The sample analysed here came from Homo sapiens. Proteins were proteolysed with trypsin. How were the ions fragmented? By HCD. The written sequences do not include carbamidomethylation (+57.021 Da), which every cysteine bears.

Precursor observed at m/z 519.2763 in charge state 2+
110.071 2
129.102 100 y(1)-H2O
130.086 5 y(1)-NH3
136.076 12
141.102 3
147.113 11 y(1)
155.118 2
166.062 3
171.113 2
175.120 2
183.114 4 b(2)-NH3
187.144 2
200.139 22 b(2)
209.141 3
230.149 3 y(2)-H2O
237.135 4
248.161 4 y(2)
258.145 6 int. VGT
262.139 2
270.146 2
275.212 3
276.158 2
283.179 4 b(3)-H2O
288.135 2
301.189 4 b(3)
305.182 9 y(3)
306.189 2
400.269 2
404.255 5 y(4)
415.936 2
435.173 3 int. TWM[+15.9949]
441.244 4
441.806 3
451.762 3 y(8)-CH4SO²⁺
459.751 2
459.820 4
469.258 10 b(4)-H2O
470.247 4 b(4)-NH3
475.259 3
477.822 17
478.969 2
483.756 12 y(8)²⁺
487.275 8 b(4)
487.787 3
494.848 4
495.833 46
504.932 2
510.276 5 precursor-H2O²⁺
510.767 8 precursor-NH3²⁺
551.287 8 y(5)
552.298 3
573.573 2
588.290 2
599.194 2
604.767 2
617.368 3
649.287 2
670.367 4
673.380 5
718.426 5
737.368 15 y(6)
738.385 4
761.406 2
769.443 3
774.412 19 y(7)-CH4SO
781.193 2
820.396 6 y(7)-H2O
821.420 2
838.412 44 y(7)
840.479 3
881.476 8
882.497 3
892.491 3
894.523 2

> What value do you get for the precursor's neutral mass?
1036.538 Da, obtained as 2 × (m/z − 1.00728).

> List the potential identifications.
1. AKTWM[+15.9949]VGTK, probability 0.99

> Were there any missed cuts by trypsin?
The enzyme failed to cut after K2, giving a count of 1.